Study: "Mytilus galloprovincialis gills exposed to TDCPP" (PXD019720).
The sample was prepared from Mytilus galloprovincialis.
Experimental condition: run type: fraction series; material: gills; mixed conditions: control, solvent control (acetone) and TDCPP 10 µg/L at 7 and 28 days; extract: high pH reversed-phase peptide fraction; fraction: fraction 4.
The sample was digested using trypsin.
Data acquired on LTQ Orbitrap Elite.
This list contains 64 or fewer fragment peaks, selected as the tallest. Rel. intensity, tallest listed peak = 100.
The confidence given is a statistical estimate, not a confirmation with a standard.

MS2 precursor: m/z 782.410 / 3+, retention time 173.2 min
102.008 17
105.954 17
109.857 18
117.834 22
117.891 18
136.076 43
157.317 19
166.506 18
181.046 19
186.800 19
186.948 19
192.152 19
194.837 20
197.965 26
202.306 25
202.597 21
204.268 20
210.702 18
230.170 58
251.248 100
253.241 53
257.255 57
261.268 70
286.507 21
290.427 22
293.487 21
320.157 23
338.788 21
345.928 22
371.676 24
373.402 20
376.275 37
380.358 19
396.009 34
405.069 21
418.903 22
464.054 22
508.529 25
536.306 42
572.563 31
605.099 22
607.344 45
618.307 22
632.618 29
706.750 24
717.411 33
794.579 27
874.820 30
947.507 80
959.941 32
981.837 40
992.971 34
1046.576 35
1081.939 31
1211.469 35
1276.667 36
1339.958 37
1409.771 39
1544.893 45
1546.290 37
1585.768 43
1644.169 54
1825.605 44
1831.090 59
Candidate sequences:
  [TMT6plex]-MGLSVTEVTEGYELAC[Carbamidomethyl]K[TMT6plex] (prob. 0.90)
Elemental formula: C96[13C]8H171N21[15N]2O33S2 | Monoisotopic mass: 2344.2060 Da | Share of listed intensity explained: 20% | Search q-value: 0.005 | Order not shown by the fragments: M1-V5, T6-E7, T9-E10, G11-L14
Interpreted peaks: 136.08 Imm-Y | 230.17 tag ion | 376.28 y1 | 536.31 y2 | 607.34 y3 | 717.41 b5 | 947.51 b7 | 1046.58 b8 | 1276.67 b10